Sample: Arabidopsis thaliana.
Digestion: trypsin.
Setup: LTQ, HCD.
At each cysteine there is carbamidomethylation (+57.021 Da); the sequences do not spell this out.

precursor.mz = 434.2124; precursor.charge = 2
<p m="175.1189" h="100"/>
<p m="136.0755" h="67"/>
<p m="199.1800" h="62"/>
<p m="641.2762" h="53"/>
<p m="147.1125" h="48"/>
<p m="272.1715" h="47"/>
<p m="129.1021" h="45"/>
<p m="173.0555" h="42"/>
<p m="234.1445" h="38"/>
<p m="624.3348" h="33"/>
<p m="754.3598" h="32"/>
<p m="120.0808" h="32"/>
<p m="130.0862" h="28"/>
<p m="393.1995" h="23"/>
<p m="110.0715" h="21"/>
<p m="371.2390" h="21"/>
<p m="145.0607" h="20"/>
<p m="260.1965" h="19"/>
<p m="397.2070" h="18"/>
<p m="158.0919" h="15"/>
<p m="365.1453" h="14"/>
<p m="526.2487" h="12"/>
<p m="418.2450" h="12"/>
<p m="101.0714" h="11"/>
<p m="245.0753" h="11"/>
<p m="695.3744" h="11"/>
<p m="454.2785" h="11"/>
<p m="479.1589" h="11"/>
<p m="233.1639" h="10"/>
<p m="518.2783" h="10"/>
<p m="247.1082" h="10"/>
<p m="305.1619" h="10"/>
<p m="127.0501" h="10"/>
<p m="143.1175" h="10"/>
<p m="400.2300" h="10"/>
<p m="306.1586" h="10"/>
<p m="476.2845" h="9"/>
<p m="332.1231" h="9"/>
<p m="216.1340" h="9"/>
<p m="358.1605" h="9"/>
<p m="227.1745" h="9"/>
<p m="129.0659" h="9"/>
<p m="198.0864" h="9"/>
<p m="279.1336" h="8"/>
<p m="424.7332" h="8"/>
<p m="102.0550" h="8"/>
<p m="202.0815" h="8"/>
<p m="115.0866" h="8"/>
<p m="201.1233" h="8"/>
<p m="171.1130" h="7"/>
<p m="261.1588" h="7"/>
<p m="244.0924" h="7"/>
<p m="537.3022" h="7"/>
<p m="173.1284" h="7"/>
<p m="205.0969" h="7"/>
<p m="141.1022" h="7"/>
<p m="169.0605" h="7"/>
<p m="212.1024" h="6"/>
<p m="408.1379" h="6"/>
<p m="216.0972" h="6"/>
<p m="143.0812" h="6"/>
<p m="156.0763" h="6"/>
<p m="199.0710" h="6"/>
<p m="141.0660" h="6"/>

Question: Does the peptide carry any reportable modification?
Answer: No, there is none to report.

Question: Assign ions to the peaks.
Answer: y1 147.1125 | y2 260.1965 | y4 537.3022 | y5 624.3348 | y6 695.3744 | b2 173.0555 | b3 244.0924 | y1-H2O 129.1021 | y1-NH3 130.0862 | a2 145.0607 | a3 216.0972 | int SNY 365.1453 | imm. Y 136.0755

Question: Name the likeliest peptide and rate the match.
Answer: DGASNYLK
How sure: 99%

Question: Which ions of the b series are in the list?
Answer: b2 and b3.

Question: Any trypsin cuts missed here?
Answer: Zero.

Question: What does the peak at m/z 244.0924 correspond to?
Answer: For m/z 244.0924, the assignment is b3: the first 3 residues (DGA), charge 1+.

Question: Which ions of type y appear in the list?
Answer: y1, y2, y4, y5 and y6.